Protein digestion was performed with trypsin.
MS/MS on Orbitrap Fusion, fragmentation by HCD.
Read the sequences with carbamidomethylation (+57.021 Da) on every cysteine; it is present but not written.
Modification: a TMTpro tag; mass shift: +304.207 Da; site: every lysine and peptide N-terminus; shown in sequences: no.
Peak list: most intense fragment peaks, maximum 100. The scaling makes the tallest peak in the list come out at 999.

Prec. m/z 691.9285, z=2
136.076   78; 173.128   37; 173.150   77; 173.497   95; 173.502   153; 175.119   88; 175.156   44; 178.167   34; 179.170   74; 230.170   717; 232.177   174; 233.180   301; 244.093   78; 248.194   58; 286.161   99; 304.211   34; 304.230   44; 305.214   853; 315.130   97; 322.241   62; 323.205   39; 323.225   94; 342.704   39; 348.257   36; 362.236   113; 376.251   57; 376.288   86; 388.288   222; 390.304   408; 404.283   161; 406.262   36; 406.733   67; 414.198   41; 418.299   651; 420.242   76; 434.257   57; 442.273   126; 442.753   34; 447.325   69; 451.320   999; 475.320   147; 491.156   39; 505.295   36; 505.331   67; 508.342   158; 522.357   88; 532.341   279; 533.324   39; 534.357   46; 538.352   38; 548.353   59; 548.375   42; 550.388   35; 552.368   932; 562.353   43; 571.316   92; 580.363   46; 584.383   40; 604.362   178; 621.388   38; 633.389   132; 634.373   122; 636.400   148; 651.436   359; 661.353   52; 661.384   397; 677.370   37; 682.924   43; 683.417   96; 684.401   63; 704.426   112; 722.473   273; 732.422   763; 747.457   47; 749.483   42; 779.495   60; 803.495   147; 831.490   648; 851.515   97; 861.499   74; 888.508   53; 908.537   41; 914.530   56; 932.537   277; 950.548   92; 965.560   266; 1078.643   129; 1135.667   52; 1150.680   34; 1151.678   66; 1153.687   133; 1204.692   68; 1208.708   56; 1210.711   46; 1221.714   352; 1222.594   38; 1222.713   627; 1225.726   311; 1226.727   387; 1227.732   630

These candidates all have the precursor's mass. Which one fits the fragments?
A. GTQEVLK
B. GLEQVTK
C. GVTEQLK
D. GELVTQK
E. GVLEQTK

Answer: B
Count of matched b and y ions: 3 for A, 11 for B, 4 for C, 5 for D and 5 for E.

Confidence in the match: 95%
Ions assigned: whole tag (305.214), b1 (362.236), a2 (447.325), y1 (451.320), b2 (475.320), y2-H2O (534.357), y2 (552.368), b3 (604.362), y3 (651.436), prec-H2O++ (682.924), prec-NH3++ (683.417), a4 (704.426), b4 (732.422), y4 (779.495), a5 (803.495), b5 (831.490), y5 (908.537), b6-H2O (914.530), b6 (932.537)